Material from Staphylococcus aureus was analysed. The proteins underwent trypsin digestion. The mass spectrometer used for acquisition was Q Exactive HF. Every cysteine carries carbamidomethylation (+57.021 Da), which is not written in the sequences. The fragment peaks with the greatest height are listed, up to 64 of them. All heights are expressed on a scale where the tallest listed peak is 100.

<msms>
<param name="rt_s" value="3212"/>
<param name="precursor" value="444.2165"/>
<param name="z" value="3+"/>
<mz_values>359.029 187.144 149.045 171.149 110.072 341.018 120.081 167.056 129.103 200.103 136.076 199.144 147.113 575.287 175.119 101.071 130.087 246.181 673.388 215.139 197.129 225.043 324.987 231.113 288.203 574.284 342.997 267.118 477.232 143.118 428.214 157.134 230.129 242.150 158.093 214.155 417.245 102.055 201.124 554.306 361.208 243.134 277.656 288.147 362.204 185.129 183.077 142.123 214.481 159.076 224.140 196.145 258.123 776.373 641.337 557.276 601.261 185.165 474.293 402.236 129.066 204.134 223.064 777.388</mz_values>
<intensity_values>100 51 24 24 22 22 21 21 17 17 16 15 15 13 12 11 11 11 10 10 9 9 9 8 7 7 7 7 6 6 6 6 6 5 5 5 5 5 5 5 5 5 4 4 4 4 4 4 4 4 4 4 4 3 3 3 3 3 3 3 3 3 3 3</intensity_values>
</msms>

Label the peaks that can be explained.
y1 +R 175.119
y2 +L 288.203
y3 +E 417.245
y4 +H 554.306
y4++ 277.656
y5 +S 641.337
y1-NH3 158.093
b2-H2O 258.123
b5-H2O 601.261
a1 101.071
immonium E 102.055
immonium H 110.072
immonium F 120.081

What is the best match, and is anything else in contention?
QFVEDASHELR
How sure: 99%

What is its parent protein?
Signal transduction histidine-protein kinase ArlS (arlS, Q7A2R7), residues 235 to 245.